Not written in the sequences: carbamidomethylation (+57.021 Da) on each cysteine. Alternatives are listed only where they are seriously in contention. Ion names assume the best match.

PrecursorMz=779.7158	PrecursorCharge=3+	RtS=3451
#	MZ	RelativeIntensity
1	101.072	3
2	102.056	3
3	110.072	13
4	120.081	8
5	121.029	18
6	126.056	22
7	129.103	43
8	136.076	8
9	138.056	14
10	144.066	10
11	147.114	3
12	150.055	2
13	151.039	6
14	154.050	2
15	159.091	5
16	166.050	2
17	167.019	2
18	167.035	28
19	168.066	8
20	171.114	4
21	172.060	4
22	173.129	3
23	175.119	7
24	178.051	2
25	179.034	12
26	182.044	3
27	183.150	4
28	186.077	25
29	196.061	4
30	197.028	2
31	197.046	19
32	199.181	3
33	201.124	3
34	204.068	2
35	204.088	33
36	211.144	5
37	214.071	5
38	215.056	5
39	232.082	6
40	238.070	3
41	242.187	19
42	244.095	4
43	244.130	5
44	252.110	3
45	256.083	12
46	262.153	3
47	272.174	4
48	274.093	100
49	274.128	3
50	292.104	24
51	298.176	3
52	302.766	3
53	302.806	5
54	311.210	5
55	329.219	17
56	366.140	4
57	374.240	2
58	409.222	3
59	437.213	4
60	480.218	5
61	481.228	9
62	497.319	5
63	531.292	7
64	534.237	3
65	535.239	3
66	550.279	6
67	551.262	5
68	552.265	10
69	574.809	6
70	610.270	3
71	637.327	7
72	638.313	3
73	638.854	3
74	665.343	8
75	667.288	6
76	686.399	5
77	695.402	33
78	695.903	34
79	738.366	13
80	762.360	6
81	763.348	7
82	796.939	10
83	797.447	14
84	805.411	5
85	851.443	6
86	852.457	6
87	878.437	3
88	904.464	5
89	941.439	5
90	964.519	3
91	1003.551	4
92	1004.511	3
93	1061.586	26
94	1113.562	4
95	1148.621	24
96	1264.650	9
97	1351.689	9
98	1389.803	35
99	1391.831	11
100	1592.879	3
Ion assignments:
175.119: y1 +R
550.279: y4 +PMF
738.366: y6 +TS
851.443: y7 +I
964.519: y8 +L
1061.586: y9 +P
531.292: y9²⁺
1148.621: y10 +S
574.809: y10²⁺
638.854: y11²⁺ +K
242.187: b2 +LK
329.219: b3 +S
311.210: b3-H2O
138.056: HexNAc fragment oxonium
144.066: HexNAc fragment oxonium
168.066: HexNAc-2H2O oxonium
186.077: HexNAc-H2O oxonium
204.088: HexNAc oxonium
274.093: NeuAc-H2O oxonium
292.104: NeuAc oxonium
366.140: HexHexNAc oxonium
695.402: Y0²⁺
796.939: Y1²⁺
1389.803: Y0
1592.879: Y1
183.150: int PL-CO
211.144: int PL
298.176: int SPL
120.081: immonium F
695.903: Y0²⁺ M+1
797.447: Y1²⁺ M+1
Possible identities:
1) LKSPLITSPMFR + O-linked sugar of composition HexNAc1Hex1NeuAc2 (+947.323 Da) (site open) - 90%
Measured neutral mass: 2336.126 Da

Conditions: Species in the dataset: Mus musculus and Rattus norvegicus. Cleavage enzyme: trypsin. Fragmentation mode: HCD.